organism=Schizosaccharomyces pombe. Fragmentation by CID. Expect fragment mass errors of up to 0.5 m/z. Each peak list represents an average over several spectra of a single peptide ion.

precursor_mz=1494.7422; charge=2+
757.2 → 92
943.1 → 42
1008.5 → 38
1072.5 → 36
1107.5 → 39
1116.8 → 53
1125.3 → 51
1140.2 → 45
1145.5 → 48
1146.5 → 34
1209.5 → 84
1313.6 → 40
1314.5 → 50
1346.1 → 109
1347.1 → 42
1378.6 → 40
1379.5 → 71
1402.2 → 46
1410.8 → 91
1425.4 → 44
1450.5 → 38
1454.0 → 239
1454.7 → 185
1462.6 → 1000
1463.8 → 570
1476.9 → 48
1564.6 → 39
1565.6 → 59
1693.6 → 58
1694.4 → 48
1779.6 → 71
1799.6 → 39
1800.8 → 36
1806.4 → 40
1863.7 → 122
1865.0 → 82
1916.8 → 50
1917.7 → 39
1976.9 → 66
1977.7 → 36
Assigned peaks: {"1072.5": "y9", "1209.5": "y10 +H", "1379.5": "y12 +GI", "1450.5": "y13 +A", "1564.6": "y14 +N", "1693.6": "y15 +E", "1863.7": "y17 +GL", "1976.9": "y18 +L", "1346.1": "y25^2", "1410.8": "y26^2 +E", "757.2": "b7", "1125.3": "b11", "1916.8": "b19", "1107.5": "b11-H2O", "1694.4": "y15 iso1", "1917.7": "b19 iso1"}
Peptide: APEALFQPSALGLENAGIHEATYNSIM[+15.9949]K
Confidence: 90%
Calculated mass: 2987.4699 Da
Explained intensity: 26%
Backbone bonds with an ion: 11 of 27